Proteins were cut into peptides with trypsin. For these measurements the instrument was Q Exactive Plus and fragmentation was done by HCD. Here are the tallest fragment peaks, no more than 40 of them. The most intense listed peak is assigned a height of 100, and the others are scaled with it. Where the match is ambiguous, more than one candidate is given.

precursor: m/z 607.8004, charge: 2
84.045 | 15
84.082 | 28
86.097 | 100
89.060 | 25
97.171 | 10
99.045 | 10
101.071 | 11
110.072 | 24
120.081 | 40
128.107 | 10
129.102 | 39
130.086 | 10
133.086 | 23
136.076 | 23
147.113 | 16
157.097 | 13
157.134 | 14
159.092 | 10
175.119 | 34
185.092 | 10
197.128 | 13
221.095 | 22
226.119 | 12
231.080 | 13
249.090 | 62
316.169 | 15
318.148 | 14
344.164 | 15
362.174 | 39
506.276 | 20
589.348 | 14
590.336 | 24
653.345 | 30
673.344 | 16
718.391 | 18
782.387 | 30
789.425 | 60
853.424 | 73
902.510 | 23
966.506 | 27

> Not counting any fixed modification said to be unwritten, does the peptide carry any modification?
Yes, it is modified: oxidation on M1 and oxidation on M9.

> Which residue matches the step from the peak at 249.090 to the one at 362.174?
Gap: 113.084 | Match: leucine or isoleucine (L/I) | Residue mass: 113.084

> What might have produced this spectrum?
M(+15.99)TIAEFAIM(+15.99)R [almost certain]

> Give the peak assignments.
y1 175.119, y4 506.276, y5 653.345, y6 782.387, y7 853.424, y8 966.506, b2 249.090, b3 362.174, y5-CH4SO 589.348, y6-CH4SO 718.391, y7-CH4SO 789.425, y8-CH4SO 902.510, b2-CH4SO 185.092, b2-H2O 231.080, b3-H2O 344.164, a2 221.095, immonium E-H2O 84.045, immonium L/I 86.097, immonium F 120.081

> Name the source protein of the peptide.
U5 small nuclear ribonucleoprotein 200 kDa helicase (Brr2, Q9VUV9), residues 1357 to 1366.

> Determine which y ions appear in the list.
y1, y4, y5, y6, y7 and y8.

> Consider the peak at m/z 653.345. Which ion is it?
m/z 653.345 is labelled y5, which refers to the last 5 residues (FAIMR), charge 1+.

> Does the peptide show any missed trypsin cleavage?
No site was missed.